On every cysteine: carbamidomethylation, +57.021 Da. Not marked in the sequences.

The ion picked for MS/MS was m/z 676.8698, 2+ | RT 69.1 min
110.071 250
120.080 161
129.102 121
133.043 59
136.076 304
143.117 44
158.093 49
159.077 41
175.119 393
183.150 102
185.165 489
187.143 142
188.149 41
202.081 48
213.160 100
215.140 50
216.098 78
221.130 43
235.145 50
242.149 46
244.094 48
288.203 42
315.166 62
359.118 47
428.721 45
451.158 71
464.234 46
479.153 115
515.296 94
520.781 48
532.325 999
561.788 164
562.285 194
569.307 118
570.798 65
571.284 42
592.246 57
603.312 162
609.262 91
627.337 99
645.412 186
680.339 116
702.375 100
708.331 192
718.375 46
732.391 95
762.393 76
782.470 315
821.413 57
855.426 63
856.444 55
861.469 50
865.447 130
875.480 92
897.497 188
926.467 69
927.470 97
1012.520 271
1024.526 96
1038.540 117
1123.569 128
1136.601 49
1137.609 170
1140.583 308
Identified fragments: 532.33: y4, 185.17: a2, 175.12: y1, 782.47: y6, 1140.58: y9, 1012.52: y8, 110.07: H immonium, 562.29: y9-NH3^2, 708.33: b6, 897.50: y7, 645.41: y5, 561.79: y9-H2O^2, 120.08: F immonium, 1123.57: y9-NH3, 680.34: a6, 213.16: b2, 627.34: y10^2, 515.30: y4-NH3, 216.10: internal QD-CO, 570.80: y9^2, 821.41: b7, 158.09: y1-NH3, 244.09: internal QD, 359.12: internal QDD, 242.15: internal IQ, 288.20: y2
Sequence: VIQDDHIPFLR
Confidence in the match: 99%
Elemental formula: C62H97N17O17; Calculated mass: 1351.7248 Da; Precursor error: +0.2 ppm; Bonds covered: 9 of 10; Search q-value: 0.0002; From protein: Glutaminyl-peptide cyclotransferase (QPCT, Q16769); Position in protein: 302-312; Species: Homo sapiens; Cleavage: one end was not made by the enzyme; Order taken from the database: P8-F9

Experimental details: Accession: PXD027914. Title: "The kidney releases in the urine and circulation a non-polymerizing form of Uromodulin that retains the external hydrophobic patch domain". Material from Homo sapiens was analysed. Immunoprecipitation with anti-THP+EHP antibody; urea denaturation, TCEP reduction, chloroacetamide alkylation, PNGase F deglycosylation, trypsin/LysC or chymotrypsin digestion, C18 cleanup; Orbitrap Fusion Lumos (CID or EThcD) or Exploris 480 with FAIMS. Conditions of this sample: material: urine; method: Orbitrap Exploris 480, FAIMS 3 compensation voltages, 180 min gradient. Protease used: trypsin. Fragmentation technique: HCD.